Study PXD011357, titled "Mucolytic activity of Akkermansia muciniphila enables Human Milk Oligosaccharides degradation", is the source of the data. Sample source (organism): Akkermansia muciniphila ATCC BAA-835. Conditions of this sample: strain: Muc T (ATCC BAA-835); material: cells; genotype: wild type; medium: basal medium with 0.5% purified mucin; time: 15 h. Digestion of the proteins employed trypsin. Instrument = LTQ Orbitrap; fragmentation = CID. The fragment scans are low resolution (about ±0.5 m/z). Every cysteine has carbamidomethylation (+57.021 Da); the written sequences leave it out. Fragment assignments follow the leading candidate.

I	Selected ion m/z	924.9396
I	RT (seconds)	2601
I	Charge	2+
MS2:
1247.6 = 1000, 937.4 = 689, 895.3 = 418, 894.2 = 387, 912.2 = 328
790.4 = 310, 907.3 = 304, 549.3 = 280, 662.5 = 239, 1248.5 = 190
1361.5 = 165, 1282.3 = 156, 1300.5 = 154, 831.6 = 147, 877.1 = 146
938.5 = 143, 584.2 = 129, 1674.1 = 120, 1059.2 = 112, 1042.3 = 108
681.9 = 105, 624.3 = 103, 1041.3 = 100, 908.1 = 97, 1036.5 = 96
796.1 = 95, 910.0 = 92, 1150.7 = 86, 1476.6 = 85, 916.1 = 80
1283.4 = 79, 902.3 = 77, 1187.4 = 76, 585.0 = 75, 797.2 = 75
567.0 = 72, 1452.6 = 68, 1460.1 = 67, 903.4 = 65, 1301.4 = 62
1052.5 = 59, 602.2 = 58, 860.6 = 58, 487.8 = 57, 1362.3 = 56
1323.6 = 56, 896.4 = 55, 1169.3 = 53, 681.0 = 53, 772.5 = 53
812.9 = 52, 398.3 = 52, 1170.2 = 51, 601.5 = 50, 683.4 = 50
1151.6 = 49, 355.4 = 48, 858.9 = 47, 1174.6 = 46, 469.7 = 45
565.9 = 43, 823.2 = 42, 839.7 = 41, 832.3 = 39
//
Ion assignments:
y4 549.3
y5 +I 662.5
y6 +Q 790.4
y7 +F 937.4
y8 +V 1036.5
y9 +N 1150.7
y10 +P 1247.6
y10++ 624.3
y11 +N 1361.5
y12 +D 1476.6
y13++ +W 831.6
y14++ +G 860.6
b5 602.2
b8 +PNV 912.2
b9 +F 1059.2
b10 +Q 1187.4
b11 +I 1300.5
b5-H2O 584.2
b7-NH3 796.1
b8-H2O 894.2
b8-NH3 895.3
b9-H2O 1041.3
b9-NH3 1042.3
prec-H2O++ 916.1
b8-NH3 isotope 896.4
y7 isotope 938.5
y9 isotope 1151.6
y10 isotope 1248.5
b11 isotope 1301.4
y11 isotope 1362.3
Top candidate: EGWDNPNVFQICTLR [near certain, 99%]
Monoisotopic mass: 1847.8625 Da; Share of listed intensity explained: 70%; Backbone bonds with an ion: 11 of 14; Protein's organism: Akkermansia muciniphila; Precursor neutral mass: 1847.865 Da